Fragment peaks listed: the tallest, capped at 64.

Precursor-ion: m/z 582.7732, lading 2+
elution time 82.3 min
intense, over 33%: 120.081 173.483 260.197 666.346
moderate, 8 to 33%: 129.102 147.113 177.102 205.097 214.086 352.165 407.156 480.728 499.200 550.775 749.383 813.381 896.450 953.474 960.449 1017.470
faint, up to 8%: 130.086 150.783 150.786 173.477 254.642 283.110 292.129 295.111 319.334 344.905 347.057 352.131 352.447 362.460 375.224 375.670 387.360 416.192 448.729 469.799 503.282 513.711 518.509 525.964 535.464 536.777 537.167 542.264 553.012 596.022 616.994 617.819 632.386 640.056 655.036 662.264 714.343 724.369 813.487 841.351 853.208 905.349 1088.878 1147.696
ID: FGFM[+15.9949]YQDLK, 0.99
Modified residues: oxidation on M4
Intensity explained: 65%
Backbone bonds with an ion: 8 of 8
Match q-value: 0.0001
Source protein: 20 kDa chaperonin, chloroplastic (CHLRE_12g505850v5, A8IJY7)
Taxon: Chlamydomonas reinhardtii
Precursor neutral mass: 1163.532 Da
Residues the ladder does not order: none
Peaks accounted for:
* 147.11 = y1
* 260.20 = y2
* 375.22 = y3
* 503.28 = y4
* 666.35 = y5
* 813.38 = y6
* 960.45 = y7
* 480.73 = y7++
* 1017.47 = y8
* 205.10 = b2
* 352.17 = b3
* 499.20 = b4
* 662.26 = b5
* 905.35 = b7
* 129.10 = y1-H2O
* 130.09 = y1-NH3
* 749.38 = y6-CH4SO
* 896.45 = y7-CH4SO
* 448.73 = y7-CH4SO++
* 953.47 = y8-CH4SO
* 841.35 = b7-CH4SO
* 177.10 = a2
* 550.78 = parent-CH4SO++
* 292.13 = YQ internal
* 295.11 = FM[+15.9949] internal
* 352.13 = GFM[+15.9949] internal
* 407.16 = YQD internal
* 120.08 = imm(F)

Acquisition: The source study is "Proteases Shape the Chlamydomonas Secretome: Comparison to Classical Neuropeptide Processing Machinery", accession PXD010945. Sample species: Chlamydomonas reinhardtii. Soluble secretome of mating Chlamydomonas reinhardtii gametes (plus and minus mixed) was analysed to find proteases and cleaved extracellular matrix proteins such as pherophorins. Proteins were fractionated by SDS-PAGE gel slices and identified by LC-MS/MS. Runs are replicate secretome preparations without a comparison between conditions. Digestion: trypsin. Acquired on Orbitrap Fusion with HCD.